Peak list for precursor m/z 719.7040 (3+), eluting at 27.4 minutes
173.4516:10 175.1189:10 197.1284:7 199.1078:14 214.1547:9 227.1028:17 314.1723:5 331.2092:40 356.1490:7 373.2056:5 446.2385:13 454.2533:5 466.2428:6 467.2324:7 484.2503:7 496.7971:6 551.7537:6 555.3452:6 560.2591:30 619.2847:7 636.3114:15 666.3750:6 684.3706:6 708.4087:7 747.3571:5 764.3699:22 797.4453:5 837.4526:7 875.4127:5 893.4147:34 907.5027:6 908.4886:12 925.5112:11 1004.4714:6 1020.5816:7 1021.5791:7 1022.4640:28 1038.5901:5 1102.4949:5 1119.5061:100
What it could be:
  QLNQKLEALPEEQW[Trp->Kynurenin]DGVR	90%
Mods: oxidation to kynurenine on W14
Molecular formula: C93H149N27O32
Calculated mass: 2156.0862 Da
Error: +1.8 ppm
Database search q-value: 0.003
From protein: 2-hydroxyglutaryl-CoA dehydratase D-component (hgdB, D5RC19)
Precursor neutral mass: 2156.090 Da
Order taken from the database: Q1-Q4, K5-A8, G16-V17
Assigned peaks: 175.1189 = y1 | 199.1078 = int PE-CO | 214.1547 = a2 | 227.1028 = int PE | 314.1723 = int LEA | 331.2092 = y3 | 446.2385 = y4 | 454.2533 = b8-H2O²⁺ | 466.2428 = b4-H2O | 467.2324 = b4-NH3 | 484.2503 = b4 | 560.2591 = y9²⁺ | 619.2847 = y5-NH3 | 636.3114 = y5 | 708.4087 = b6-NH3 | 764.3699 = y6 | 837.4526 = b7-NH3 | 875.4127 = y7-H2O | 893.4147 = y7 | 907.5027 = b8-H2O | 908.4886 = b8-NH3 | 925.5112 = b8 | 1020.5816 = b9-H2O | 1021.5791 = b9-NH3 | 1022.4640 = y8 | 1038.5901 = b9 | 1102.4949 = y9-NH3 | 1119.5061 = y9

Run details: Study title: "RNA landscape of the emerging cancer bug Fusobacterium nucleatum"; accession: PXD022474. In terms of species, the sample is from Fusobacterium nucleatum subsp. nucleatum ATCC 23726. Sample conditions: strain: ATCC 23726. The digesting enzyme was trypsin. The measurements used Orbitrap Fusion as the mass spectrometer and HCD for fragmentation.